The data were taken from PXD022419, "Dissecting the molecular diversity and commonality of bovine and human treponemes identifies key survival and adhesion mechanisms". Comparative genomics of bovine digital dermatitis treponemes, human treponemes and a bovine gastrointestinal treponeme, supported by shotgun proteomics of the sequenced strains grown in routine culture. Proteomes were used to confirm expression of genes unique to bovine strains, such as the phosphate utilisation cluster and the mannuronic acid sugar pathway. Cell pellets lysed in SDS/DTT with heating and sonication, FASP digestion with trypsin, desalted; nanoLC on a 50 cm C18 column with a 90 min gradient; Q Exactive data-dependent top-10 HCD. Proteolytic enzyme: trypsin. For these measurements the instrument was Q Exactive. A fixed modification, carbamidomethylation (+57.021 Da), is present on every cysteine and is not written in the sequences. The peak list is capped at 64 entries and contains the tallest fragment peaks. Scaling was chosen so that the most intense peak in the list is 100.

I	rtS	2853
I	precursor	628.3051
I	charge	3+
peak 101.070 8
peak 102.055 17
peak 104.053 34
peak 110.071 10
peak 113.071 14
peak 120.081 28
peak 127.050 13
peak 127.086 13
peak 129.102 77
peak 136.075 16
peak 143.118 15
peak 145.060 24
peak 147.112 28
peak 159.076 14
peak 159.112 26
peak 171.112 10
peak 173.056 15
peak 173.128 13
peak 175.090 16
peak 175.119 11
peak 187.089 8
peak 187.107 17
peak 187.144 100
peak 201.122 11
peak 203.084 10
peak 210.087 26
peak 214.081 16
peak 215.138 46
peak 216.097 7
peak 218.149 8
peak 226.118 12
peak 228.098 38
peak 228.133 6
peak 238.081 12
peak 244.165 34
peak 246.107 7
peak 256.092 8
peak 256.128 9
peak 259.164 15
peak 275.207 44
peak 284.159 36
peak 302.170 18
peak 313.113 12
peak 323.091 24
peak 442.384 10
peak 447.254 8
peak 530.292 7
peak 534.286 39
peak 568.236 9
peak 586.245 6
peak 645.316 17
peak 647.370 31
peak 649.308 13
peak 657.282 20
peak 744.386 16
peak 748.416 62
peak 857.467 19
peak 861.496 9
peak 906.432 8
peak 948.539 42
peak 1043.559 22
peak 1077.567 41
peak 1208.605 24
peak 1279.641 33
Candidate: DGTGSSVAMESLTLSGDKK, high
PTMs: none | Chemical formula: C76H131N21O32S | Theoretical neutral mass: 1881.8990 Da | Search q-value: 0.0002 | Stretches of unproven order: D1-G2, T3-V7, G16-D17
Annotated peaks:
mz,ion
102.055,immonium E
104.053,immonium M
129.102,y1-H2O
145.060,a2
147.112,y1
173.056,b2
187.107,y3-NH3^2+
216.097,internal-GTG
246.107,a3
256.092,b3-H2O
275.207,y2
284.159,internal-SLT-H2O
302.170,internal-SLT
313.113,b4-H2O
447.254,y4
530.292,y10-H2O^2+
534.286,y5
586.245,b7-H2O
647.370,y6
657.282,b8-H2O
748.416,y7
861.496,y8
948.539,y9
1077.567,y10
1208.605,y11
1279.641,y12